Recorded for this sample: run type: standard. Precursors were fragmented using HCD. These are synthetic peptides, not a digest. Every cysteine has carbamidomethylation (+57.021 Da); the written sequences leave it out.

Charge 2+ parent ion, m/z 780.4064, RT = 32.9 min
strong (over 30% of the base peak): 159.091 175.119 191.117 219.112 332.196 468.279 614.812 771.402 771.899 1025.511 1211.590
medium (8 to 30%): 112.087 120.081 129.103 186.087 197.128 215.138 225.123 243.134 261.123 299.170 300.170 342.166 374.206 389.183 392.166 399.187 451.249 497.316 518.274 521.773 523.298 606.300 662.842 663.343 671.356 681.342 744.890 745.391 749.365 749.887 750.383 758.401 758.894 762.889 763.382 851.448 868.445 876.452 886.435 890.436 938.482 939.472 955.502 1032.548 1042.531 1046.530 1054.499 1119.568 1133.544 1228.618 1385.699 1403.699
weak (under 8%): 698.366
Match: AFIWSSGLTEHRR
Estimated probability: 0.99
Alternative assignments: none in contention
Modified residues: none
Monoisotopic mass: 1558.8005 Da
Precursor error: -1.4 ppm
Intensity explained: 72%
Order taken from the database: S6-G7, T9-E10, H11-R12
Marked peaks:
mz,ion
219.11,b2
771.90,prec-NH3^2
175.12,y1
771.40,prec-H2O^2
1025.51,y9-NH3
332.20,b3
159.09,imm(W)
1211.59,b11-H2O
614.81,y10^2
468.28,y3
191.12,a2
215.14,internal LT
938.48,y8-NH3
1042.53,y9
671.36,y11^2
606.30,b11-H2O^2
1228.62,y10
851.45,y7-NH3
1385.70,b12
120.08,imm(F)
521.77,y9^2
663.34,y11-NH3^2 13C
662.84,y11-NH3^2
745.39,y12^2 13C
300.17,internal IW
451.25,y3-NH3
518.27,b4
681.34,y5-NH3
955.50,y8
112.09,imm(R-NH3)
197.13,internal LT-H2O
744.89,y12^2
749.37,b7
698.37,y5